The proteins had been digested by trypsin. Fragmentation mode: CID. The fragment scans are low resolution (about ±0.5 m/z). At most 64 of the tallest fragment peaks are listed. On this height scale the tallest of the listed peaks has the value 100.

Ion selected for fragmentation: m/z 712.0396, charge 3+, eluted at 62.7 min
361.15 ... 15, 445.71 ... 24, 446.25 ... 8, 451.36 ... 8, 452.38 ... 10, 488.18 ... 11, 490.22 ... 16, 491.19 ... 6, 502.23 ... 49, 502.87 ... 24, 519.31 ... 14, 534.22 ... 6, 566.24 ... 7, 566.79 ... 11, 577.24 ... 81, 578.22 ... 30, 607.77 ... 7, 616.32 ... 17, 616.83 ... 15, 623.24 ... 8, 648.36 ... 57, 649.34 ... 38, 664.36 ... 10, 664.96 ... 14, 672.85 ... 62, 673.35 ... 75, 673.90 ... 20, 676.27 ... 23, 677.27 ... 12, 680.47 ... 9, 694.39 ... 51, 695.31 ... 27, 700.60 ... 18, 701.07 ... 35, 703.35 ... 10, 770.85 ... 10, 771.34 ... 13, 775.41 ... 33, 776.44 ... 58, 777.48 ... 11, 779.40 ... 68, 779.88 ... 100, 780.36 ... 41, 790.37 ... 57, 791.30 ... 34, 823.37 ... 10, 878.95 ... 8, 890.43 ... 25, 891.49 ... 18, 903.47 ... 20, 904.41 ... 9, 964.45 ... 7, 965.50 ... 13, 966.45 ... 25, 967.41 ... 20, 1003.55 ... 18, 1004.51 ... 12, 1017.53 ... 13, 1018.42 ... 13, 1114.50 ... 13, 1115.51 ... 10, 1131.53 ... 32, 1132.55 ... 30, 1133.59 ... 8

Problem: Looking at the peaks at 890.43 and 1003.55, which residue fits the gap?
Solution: The spacing comes out at 113.12. That corresponds to leucine or isoleucine (L/I), residue mass 113.08.

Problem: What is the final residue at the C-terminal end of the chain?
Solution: Arginine, R.

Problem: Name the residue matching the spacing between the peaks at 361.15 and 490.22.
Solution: Observed 129.07, residue mass 129.04, matched to glutamate (E).

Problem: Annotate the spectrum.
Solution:
ion	m/z
y3	361.15
y4	490.22
y5	577.24
y6	676.27
y7	790.37
y8	903.47
y8++	452.38
y9	1017.53
y10	1131.53
y10++	566.24
b2	519.31
b3	648.36
b4	776.44
b5	890.43
b5++	446.25
b6	1003.55
b8++	616.32
b9++	673.35
b11++	779.88
y10-NH3	1114.50
y4 iso1	491.19
y5 iso1	578.22
y6 iso1	677.27
b4 iso1	777.48
y7 iso1	791.30
b5 iso1	891.49
y8 iso1	904.41
b6 iso1	1004.51
y10-NH3 iso1	1115.51

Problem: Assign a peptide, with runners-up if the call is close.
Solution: {"(+304.21)-TIEQNINNLNVSEADR": "very high"}

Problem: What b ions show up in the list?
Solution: b2, b3, b4, b5, b6, b8, b9 and b11.

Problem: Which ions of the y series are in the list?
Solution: y3, y4, y5, y6, y7, y8, y9 and y10.

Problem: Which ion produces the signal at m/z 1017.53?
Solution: The m/z 1017.53 peak is y9, meaning the last 9 residues (NLNVSEADR), charge 1+.